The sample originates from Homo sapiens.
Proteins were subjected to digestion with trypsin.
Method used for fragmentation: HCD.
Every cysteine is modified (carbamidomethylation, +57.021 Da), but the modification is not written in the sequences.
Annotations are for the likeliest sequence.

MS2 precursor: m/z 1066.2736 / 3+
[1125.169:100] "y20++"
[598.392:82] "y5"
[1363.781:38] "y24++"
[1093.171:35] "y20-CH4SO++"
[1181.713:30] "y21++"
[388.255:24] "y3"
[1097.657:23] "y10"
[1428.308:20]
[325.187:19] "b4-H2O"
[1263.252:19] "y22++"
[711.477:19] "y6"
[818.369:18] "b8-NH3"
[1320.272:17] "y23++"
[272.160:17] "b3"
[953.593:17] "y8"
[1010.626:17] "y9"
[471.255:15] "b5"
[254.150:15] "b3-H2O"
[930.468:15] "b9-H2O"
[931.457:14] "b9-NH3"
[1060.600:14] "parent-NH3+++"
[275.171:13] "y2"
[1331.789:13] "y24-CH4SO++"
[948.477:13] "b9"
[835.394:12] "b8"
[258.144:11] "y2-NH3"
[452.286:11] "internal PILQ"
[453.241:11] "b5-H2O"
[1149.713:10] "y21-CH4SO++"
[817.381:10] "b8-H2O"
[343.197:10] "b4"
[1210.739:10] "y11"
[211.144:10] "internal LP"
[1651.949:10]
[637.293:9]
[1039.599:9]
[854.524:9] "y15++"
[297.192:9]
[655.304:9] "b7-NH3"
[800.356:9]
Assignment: LGTAQSNYLPM[+15.9949]VVVRVELLSGEILPILQK
Estimated confidence: almost certain
Monoisotopic mass: 3195.7941 Da; Error: +1.5 ppm; Protein's organism: Homo sapiens; Order not shown by the fragments: L1-T3, P10-V14, R15-L18, E22-I23, P25-I26, Q28-K29